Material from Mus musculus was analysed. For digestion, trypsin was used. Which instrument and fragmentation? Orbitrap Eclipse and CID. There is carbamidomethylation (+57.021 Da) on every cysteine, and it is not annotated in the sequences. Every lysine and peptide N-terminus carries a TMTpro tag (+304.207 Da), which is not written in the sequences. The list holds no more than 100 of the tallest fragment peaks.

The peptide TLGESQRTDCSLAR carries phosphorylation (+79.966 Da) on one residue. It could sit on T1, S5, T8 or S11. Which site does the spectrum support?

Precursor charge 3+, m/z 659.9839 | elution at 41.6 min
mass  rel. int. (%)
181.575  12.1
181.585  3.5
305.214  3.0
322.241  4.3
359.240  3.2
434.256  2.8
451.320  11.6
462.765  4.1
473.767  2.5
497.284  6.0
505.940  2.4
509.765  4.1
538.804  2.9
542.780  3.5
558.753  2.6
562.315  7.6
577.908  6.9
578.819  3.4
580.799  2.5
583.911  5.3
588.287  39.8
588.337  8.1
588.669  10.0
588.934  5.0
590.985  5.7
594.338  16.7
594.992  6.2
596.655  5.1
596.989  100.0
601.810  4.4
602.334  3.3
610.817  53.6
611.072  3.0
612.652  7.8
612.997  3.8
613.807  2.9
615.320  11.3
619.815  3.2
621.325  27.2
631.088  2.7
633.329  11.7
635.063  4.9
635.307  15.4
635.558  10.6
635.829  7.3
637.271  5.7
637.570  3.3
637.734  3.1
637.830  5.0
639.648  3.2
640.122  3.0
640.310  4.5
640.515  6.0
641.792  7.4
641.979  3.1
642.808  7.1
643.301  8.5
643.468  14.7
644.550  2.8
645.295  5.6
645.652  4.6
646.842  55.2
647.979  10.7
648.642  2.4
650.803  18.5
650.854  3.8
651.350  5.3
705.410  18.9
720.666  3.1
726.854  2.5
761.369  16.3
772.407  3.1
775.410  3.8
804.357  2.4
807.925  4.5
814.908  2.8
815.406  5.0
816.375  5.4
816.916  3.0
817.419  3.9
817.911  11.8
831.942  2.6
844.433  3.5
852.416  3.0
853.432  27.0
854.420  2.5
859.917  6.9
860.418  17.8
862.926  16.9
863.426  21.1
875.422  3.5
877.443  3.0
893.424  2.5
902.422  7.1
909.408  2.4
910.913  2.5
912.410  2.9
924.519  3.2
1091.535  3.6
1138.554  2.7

The answer is S11, corresponding to TLGESQRTDCS(ph)LAR. b9^2+ at 646.842 and b10^2+ at 726.854 will fit S11 but will not fit T8. Agreement with b7^2+ at 538.804, b9^2+ at 646.842 and b10^2+ at 726.854 is found for S11 but not for S5. The modification must be on S11, not on T1, to fit y10^2+ at 637.271, b9^2+ at 646.842 and b4 at 705.410.

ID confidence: 99%
Peak annotations:
ion	m/z
cleaved tag	305.21
y3	359.24
b7^2+	538.80
y5-H3PO4	588.29
y10^2+	637.27
b9-H2O^2+	637.83
b9^2+	646.84
b4	705.41
b10^2+	726.85
b11-H3PO4^2+	761.37
b12-H3PO4^2+	817.91
b13-H3PO4^2+	853.43
b13^2+	902.42